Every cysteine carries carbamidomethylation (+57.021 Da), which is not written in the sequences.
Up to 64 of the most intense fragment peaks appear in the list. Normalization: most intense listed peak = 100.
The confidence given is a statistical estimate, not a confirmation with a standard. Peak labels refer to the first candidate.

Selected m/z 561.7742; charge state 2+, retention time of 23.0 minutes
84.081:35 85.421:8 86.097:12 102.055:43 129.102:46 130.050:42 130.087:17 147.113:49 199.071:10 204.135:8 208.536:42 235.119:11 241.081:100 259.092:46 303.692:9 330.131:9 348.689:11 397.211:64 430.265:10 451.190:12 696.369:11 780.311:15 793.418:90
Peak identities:
- 147.113: y1+
- 430.265: y4+
- 696.369: y6+
- 348.689: y6++
- 793.418: y7+
- 397.211: y7++
- 130.050: b1+
- 259.092: b2+
- 330.131: b3+
- 780.311: b7+
- 129.102: y1-H2O+
- 130.087: y1-NH3+
- 241.081: b2-H2O+
- 102.055: a1+
- 235.119: internal PH
- 451.190: internal PHES
- 84.081: Imm-K-NH3
Top hit: [Acetyl]-SEAPHESPVK (confidence 0.99)
PTMs: acetylation on the N-terminus
Calculated monoisotopic mass: 1121.5353 Da
Error: -1.3 ppm
Intensity explained: 87%
Cleavages seen: 7 of 9
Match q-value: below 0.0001
Precursor neutral mass: 1121.534 Da
Stretches of unproven order: H5-E6, P8-V9

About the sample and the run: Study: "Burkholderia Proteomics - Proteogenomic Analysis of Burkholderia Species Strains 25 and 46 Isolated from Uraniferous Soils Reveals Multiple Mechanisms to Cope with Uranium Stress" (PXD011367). Derived from Burkholderia sp. H5.7(2011). Experimental condition: strain: SRS-46; genome: SAMN08567954; material: cells; treatment: uranyl nitrate; dose: 1000 µM uranium; time: 1 day; medium: 4 M medium with 0.04% yeast extract. Protease for the digest: trypsin. MS instrument: Q Exactive.